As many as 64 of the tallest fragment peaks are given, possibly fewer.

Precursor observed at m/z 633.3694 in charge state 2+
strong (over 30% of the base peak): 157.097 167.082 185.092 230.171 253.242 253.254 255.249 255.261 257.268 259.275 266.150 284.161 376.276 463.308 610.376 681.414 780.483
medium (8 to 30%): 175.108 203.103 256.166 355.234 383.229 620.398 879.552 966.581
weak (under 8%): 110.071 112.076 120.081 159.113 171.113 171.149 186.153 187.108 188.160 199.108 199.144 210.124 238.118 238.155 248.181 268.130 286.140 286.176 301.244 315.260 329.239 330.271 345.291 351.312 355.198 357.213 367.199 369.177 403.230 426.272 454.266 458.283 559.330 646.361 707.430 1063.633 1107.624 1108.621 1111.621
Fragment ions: y_1 376.28, y_2 463.31, y_3 610.38, y_4 681.41, y_5 780.48, y_6 879.55, y_7 966.58, y_8 1063.63, b_2 203.10, b_2-H2O 185.09, b_4-H2O 369.18, a_2 175.11, PSV-H2O internal 266.15, TPS-H2O internal 268.13, PSV internal 284.16, TPS internal 286.14, SVV internal 286.18, SVVA internal 357.21, PSVV internal 383.23, PSVVA internal 454.27, immonium F 120.08, whole tag 230.17
Peptide matches:
1. TTPSVVAFSK[+229.1629] [99%]
Modifications: a TMT 6/10/11-plex tag on K10 | Calculated mass: 1264.7230 Da | Matched intensity: 53% | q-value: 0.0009 | Species: Mytilus galloprovincialis | Stretches of unproven order: none

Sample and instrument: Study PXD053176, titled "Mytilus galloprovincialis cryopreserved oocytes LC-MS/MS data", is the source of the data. Sample origin: Mytilus galloprovincialis. Sample conditions: material: oocytes; multiplexed conditions: seawater control, DMSO 1.5 M, ethylene glycol 1.5 M, each cryoprotectant with flash freezing or monitored slow freezing; fraction: 4. The digesting enzyme was trypsin. Mass spectrometer: LTQ Orbitrap Elite.